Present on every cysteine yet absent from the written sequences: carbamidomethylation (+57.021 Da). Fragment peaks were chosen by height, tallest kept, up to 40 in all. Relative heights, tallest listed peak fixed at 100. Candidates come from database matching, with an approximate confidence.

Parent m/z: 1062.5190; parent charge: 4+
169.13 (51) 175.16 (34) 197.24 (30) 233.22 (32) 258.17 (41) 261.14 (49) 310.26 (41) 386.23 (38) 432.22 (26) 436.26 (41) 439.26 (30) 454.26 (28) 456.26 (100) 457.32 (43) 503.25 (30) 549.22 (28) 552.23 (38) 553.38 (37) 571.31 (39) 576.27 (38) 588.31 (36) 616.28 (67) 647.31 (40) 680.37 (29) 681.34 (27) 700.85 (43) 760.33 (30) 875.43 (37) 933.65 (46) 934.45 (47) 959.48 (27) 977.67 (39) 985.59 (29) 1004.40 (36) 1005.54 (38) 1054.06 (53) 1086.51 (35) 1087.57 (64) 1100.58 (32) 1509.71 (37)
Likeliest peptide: LFADEGINVM(ox)LVGDSLGM(ox)TIQGHDSTLPVTVEDIAYHTR
Probability correct: 90%
PTMs: oxidation on M10 and oxidation on M18
Backbone bonds with an ion: 9 of 38
Neutral mass: 4246.047 Da
Annotated peaks: y1 at 175.16, a2 at 233.22, b2 at 261.14, y9(2+) at 552.23, y4 or b5 at 576.27, y5 at 647.31, y12(2+) at 700.85, y6 at 760.33, y7 at 875.43, b9 at 959.48, y8 at 1004.40, y9-NH3 at 1086.51

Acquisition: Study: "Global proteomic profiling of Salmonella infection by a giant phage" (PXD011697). The sample material stems from Salmonella phage SPN3US. The sample: material: cells; medium: M9CA medium with glucose. For digestion, trypsin was used. Recorded on Orbitrap Fusion Lumos. Low-resolution MS/MS; allow 0.5 m/z on fragment masses.